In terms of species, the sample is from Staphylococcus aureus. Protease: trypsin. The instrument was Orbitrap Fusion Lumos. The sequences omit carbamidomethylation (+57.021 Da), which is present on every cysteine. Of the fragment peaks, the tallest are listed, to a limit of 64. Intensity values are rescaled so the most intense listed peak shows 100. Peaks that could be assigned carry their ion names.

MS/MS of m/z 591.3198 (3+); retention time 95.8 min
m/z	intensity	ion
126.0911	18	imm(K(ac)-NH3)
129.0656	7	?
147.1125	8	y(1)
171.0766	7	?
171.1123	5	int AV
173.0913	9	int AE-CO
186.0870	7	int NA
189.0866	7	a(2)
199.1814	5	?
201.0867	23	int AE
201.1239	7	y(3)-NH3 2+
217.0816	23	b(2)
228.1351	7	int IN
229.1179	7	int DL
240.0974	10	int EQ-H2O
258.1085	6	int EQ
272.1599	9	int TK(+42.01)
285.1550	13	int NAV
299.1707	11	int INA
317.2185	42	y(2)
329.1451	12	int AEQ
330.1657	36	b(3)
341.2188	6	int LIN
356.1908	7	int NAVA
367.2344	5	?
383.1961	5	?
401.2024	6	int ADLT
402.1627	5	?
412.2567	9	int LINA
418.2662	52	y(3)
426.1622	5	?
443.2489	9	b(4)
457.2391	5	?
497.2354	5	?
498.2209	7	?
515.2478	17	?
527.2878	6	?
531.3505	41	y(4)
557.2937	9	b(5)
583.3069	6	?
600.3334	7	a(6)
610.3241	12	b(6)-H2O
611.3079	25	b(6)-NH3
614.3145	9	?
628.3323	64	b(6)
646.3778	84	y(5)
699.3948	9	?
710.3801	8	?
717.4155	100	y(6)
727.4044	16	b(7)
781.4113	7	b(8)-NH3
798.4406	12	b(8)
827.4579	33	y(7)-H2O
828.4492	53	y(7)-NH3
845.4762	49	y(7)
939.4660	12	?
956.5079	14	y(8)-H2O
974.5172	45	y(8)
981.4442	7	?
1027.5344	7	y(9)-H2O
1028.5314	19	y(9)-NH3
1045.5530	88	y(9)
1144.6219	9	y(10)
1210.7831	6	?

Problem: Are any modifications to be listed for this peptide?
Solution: Yes, list acetylation on K15.

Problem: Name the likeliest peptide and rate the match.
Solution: TDLINAVAEQADLTK(+42.01)K
Confidence: high